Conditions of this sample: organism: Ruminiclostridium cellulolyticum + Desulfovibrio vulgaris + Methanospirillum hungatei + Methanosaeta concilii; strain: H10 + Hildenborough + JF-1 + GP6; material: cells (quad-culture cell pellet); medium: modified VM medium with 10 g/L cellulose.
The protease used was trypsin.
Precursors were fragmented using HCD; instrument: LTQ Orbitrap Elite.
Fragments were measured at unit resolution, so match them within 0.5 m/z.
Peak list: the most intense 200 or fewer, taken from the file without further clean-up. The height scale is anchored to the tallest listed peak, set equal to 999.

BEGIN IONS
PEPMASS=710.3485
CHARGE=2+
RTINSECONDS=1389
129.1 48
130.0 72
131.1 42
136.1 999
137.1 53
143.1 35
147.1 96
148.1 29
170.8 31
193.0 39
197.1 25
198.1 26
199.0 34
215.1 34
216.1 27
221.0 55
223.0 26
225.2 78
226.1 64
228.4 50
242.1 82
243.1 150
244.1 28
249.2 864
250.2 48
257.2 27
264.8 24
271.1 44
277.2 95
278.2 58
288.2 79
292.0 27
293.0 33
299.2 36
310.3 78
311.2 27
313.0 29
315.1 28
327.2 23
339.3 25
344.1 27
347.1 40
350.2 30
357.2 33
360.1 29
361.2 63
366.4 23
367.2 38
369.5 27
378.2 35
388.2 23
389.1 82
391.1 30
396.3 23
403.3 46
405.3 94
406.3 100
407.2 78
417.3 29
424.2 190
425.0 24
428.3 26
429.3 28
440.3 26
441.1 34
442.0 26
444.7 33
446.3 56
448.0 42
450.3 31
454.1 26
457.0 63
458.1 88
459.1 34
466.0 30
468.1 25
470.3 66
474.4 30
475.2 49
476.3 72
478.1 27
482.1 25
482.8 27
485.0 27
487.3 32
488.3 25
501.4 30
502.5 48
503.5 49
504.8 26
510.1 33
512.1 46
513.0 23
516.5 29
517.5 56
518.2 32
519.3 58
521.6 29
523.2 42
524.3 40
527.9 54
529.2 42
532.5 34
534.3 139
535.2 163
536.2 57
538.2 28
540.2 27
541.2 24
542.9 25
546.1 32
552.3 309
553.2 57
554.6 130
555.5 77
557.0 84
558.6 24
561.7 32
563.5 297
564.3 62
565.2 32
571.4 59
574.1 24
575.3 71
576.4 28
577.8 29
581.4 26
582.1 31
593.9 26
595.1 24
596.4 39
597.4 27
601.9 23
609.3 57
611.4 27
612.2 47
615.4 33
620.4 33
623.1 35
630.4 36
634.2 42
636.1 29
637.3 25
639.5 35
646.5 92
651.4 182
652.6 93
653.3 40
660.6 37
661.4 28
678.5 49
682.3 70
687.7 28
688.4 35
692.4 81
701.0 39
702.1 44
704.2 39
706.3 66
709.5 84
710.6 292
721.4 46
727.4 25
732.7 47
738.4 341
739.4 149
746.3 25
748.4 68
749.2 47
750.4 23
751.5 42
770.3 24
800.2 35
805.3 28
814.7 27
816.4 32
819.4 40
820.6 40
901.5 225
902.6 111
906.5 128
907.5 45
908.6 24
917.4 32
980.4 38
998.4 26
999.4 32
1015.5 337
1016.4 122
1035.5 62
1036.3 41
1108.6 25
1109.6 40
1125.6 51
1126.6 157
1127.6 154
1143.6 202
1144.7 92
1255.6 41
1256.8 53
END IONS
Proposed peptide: YIQNYSVQNYK [almost certain, 99%]
Mods: none
Chemical formula: C65H94N16O20
Calculated mass: 1418.6830 Da
Precursor error: -0.4 ppm
Share of listed intensity explained: 37%
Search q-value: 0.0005
Protein match: PP-loop domain protein (Ccel_3258, B8I0Z1)
Organism: Ruminiclostridium cellulolyticum
Precursor neutral mass: 1418.682 Da
Peak assignments: y1 +K 147.1 | y2 +Y 310.3 | y3 +N 424.2 | y4 +Q 552.3 | y5 +V 651.4 | y6 +S 738.4 | y7 +Y 901.5 | y8 +N 1015.5 | y9 +Q 1143.6 | b2 +YI 277.2 | b3 +Q 405.3 | b4 +N 519.3 | b5 +Y 682.3 | y3-H2O 406.3 | y4-H2O 534.3 | y4-NH3 535.2 | y9-H2O 1125.6 | y9-NH3 1126.6 | y9-H2O^2 563.5 | b3-NH3 388.2 | b10-H2O 1255.6 | a2 249.2 | y3 iso1 425.0 | y4-NH3 iso1 536.2 | y4 iso1 553.2 | y5 iso1 652.6 | y6 iso1 739.4 | y7 iso1 902.6 | y8 iso1 1016.4 | y9 iso1 1144.7